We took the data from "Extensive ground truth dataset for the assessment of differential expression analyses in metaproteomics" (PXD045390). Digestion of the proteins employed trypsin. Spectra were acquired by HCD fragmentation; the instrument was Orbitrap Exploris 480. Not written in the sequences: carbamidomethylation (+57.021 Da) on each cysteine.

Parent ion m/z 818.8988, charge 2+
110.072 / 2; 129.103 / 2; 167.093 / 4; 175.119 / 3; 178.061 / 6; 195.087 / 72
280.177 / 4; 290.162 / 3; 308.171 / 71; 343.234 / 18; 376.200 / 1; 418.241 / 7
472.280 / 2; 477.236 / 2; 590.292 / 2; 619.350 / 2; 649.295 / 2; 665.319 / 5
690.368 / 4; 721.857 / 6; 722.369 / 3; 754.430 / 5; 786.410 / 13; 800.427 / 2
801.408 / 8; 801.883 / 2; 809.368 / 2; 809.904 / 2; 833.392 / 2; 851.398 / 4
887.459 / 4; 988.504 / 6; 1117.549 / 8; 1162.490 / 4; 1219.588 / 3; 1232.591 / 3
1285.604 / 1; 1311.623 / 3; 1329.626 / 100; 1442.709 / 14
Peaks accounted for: 110.072 Imm-H, 167.093 a2, 175.119 y1, 195.087 b2, 280.177 a3, 290.162 b3-H2O, 308.171 b3, 418.241 y4, 590.292 y6, 649.295 b6, 665.319 y13²⁺, 721.857 y14²⁺, 786.410 y8, 809.904 precursor-H2O²⁺, 851.398 b8, 887.459 y9, 988.504 y10, 1117.549 y11, 1232.591 y12, 1311.623 y13-H2O, 1329.626 y13, 1442.709 y14
Peptide: GHLPDETTPVGDSVGR, near certain, 99%
Mods: none | Calculated mass: 1635.7853 Da | Error: -1.4 ppm | Bond coverage: 10 of 15 | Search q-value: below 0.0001 | Precursor neutral mass: 1635.783 Da | Order not shown by the fragments: G1-H2, P9-V10, G11-D12, S13-G15